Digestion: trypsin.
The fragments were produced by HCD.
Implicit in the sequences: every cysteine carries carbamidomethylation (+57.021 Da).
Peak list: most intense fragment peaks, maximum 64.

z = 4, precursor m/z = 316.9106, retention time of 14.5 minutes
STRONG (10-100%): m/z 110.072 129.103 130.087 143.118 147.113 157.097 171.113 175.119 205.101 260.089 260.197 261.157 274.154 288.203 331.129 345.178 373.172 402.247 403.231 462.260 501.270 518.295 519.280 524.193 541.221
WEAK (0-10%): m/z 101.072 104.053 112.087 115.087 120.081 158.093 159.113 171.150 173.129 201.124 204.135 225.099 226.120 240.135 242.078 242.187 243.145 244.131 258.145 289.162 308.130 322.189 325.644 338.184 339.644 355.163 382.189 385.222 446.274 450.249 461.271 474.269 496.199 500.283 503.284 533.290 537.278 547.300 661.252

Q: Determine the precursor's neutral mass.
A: That works out to 1263.613 Da: (m/z − 1.00728) × 4.

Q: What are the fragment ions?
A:
y1 +R	175.119
y2 +L	288.203
y3 +D	403.231
y4 +A	474.269
b4	541.221
b5^2 +H	339.644
y1-17	158.093
y3-18	385.222
b4-17	524.193
b5-17	661.252
b5-17^2	331.129
HIA internal	322.189
immonium H	110.072
immonium R-17	112.087

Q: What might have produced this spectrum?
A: KCDHHIADLR
Reliability: almost certain, 99%